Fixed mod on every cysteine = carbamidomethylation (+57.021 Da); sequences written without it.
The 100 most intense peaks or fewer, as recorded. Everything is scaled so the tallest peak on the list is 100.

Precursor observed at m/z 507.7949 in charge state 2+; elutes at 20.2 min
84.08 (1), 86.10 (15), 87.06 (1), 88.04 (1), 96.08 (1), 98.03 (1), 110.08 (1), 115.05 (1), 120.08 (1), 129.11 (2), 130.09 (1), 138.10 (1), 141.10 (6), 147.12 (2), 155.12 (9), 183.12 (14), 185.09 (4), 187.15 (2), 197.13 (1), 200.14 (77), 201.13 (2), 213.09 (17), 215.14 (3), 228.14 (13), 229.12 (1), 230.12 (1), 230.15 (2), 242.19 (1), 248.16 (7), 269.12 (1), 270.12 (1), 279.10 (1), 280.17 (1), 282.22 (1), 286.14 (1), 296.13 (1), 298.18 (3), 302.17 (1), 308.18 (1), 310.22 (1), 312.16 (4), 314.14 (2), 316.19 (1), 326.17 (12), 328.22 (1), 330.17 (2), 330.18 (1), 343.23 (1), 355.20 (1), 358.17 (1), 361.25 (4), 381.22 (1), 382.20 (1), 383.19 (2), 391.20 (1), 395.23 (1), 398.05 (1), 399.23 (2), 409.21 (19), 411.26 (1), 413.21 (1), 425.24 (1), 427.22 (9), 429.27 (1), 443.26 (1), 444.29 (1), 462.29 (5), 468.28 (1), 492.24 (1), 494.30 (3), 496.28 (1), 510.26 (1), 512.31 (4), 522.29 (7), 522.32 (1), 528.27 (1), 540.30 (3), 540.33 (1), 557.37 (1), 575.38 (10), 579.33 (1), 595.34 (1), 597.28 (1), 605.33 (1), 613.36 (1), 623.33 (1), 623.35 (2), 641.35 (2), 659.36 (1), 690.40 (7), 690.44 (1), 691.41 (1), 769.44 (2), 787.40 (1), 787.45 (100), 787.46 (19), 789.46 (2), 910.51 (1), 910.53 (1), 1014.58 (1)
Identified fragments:
m/z 147.12: y1
m/z 200.14: a2
m/z 228.14: b2
m/z 230.15: y2-H2O
m/z 248.16: y2
m/z 312.16: internal DLT-H2O
m/z 326.17: internal IPD
m/z 328.22: internal LTI
m/z 330.17: internal DLT
m/z 343.23: y3-H2O
m/z 361.25: y3
m/z 427.22: internal PDLT
m/z 429.27: internal LTIT
m/z 444.29: y4-H2O
m/z 462.29: y4
m/z 540.30: internal PDLTI
m/z 557.37: y5-H2O
m/z 575.38: y5
m/z 690.40: y6
m/z 691.41: y6 iso1
m/z 769.44: y7-H2O
m/z 787.46: y7
m/z 1014.58: precursor
Proposed peptide: NIPDLTITK
Conf.: 99%
Molecular formula: C45H79N11O15
Backbone bonds with an ion: 7 of 8
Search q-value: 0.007
From protein: Ig-like domain-containing protein (MS3_00010303, A0A095C0B6)
Precursor neutral mass: 1013.575 Da

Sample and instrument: The sample was obtained from Schistosoma haematobium. Adult/egg ES from 72 h serum-free Basch culture, tegument by freeze/thaw/vortex, SEA by urea/SDS lysis; OFFGEL fractionation (24 fractions) or in-solution trypsin digest; C18 nanoLC, TripleTOF 5600 DDA (IDA, top 20). The sample: run type: fraction series; strain: Egyptian strain; extract: OFFGEL fraction, trypsin digest; fraction: 7. Proteins were cut into peptides with trypsin. Acquired on TripleTOF 5600.